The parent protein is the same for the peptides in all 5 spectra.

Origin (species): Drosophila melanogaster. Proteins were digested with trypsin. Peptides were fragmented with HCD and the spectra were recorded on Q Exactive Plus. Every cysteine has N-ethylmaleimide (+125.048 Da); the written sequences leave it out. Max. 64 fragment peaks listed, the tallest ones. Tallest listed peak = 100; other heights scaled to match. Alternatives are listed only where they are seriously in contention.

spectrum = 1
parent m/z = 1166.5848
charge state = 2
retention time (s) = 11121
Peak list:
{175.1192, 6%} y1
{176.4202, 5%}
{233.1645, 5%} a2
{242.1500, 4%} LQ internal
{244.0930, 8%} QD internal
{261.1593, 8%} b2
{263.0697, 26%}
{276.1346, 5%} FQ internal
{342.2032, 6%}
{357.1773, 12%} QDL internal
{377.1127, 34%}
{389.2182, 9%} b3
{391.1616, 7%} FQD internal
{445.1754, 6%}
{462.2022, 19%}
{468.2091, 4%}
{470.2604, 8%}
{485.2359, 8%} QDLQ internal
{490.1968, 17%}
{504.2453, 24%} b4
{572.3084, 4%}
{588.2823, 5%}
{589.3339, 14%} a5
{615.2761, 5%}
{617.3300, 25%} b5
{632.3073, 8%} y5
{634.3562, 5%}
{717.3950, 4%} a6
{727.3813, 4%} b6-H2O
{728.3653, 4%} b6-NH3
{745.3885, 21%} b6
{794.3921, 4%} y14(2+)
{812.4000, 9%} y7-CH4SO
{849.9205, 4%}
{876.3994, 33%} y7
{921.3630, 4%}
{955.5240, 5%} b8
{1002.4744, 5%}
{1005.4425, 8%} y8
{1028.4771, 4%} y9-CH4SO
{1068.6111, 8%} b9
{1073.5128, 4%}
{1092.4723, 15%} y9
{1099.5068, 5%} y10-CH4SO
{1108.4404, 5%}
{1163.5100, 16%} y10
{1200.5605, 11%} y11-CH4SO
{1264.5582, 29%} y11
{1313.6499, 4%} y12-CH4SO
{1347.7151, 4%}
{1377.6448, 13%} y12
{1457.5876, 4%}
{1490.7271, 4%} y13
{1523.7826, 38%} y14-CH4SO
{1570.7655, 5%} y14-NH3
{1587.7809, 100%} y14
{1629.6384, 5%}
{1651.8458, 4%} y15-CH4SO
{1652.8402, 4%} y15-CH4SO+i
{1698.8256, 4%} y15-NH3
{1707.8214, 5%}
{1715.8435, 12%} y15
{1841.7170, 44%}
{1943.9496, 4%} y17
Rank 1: LFQDLQPLLTASEPM[Oxidation]SNQQR (prob. 99%)

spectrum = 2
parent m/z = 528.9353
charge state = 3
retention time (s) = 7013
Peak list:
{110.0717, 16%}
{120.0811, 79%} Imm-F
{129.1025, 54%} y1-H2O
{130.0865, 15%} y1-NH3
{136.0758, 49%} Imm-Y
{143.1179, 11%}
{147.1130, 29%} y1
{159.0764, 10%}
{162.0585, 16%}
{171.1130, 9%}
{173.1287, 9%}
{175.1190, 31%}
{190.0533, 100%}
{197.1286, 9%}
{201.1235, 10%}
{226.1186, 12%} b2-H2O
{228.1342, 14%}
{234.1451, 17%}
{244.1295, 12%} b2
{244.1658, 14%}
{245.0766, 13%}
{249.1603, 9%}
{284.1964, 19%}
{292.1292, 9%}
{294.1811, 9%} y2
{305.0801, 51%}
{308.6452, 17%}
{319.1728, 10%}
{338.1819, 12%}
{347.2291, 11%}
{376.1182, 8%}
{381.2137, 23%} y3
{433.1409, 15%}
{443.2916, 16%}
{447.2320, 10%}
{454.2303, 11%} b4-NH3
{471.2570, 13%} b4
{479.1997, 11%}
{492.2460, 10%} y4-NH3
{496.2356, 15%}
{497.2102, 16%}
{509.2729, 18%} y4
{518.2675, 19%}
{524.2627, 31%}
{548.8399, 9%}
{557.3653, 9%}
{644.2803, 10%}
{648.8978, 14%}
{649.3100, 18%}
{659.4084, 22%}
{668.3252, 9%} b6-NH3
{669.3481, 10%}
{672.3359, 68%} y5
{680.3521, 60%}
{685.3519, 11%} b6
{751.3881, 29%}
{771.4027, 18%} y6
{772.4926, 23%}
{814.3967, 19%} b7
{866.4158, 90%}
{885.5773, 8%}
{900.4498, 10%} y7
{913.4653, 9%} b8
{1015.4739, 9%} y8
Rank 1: DKVQVDEVYQSFK (prob. 99%)

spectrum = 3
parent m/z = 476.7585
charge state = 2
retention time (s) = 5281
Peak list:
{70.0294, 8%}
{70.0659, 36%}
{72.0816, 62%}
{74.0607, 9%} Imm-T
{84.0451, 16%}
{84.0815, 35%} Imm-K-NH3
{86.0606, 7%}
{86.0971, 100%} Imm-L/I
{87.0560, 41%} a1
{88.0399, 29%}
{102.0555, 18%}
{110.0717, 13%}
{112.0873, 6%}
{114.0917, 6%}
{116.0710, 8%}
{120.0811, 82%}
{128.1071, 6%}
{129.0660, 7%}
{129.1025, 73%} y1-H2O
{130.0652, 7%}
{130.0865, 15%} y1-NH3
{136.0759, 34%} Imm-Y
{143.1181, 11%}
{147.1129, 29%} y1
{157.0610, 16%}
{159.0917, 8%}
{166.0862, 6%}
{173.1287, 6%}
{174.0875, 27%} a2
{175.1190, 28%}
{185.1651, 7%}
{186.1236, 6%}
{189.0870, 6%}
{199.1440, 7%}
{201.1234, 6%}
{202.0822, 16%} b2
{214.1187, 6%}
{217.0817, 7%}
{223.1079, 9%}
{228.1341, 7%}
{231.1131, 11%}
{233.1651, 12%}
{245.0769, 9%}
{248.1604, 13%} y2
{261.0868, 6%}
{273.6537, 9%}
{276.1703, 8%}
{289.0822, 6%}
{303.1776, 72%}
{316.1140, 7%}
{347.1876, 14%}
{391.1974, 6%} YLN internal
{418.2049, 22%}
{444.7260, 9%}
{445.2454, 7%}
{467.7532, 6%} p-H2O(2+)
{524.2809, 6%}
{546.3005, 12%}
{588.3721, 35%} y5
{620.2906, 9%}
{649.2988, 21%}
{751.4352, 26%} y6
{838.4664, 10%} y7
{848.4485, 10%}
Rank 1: NSYLNLTK (prob. 99%)

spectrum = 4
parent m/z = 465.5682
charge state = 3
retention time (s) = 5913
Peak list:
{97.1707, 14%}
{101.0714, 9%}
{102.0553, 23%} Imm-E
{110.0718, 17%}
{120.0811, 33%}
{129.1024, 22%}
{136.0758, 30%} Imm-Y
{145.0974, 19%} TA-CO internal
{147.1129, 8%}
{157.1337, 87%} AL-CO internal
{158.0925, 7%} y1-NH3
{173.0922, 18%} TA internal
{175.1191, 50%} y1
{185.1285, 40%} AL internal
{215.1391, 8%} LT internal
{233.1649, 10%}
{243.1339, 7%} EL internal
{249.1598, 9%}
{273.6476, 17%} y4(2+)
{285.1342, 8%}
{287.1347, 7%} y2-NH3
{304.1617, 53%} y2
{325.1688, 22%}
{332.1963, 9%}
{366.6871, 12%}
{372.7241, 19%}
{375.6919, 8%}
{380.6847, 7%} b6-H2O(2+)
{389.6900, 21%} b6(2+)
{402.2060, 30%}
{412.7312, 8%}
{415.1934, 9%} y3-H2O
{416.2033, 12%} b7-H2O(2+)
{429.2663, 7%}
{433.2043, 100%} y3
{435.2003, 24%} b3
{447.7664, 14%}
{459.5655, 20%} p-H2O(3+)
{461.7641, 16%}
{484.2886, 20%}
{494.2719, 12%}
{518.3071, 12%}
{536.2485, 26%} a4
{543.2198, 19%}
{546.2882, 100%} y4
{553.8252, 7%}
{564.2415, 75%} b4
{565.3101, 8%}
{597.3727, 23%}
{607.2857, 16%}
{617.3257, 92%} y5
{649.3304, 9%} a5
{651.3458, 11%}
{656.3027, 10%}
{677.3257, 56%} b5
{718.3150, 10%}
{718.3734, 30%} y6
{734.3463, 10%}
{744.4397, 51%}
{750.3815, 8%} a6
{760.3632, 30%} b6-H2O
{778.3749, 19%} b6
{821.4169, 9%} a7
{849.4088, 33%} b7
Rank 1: YRDELTALEER (prob. 99%)

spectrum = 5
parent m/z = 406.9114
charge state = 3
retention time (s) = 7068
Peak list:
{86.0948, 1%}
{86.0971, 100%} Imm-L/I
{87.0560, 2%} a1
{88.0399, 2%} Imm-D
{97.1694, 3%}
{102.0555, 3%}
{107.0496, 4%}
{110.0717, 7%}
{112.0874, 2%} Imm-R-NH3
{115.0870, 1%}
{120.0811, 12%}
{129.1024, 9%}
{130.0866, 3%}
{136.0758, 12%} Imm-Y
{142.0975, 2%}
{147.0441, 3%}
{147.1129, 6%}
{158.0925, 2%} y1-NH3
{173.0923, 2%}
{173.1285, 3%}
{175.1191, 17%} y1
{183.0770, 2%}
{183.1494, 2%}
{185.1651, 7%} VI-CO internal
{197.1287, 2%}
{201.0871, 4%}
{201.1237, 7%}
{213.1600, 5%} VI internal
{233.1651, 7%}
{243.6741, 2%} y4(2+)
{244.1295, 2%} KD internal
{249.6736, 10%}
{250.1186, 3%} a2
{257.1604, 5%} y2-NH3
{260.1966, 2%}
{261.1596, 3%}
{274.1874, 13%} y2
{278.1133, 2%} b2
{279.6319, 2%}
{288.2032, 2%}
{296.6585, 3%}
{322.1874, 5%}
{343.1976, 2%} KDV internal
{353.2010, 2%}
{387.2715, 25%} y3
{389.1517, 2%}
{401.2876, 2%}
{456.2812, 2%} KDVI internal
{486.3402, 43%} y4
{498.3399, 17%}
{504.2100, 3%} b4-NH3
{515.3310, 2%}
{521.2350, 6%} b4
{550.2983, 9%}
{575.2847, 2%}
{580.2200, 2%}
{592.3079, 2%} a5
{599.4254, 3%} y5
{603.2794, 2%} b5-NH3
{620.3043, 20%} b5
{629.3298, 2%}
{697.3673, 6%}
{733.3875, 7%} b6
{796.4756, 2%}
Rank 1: NYKDVIVLVR (prob. 99%)

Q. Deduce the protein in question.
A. Condensin complex subunit 1 (Cap-D2, Q9VAJ1).

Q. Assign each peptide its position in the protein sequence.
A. LFQDLQPLLTASEPMSNQQR (94-113), NSYLNLTK (114-121), NYKDVIVLVR (525-534), YRDELTALEER (948-958), DKVQVDEVYQSFK (1272-1284).

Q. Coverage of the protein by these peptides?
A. A total of 62 of 1380 residues (4%).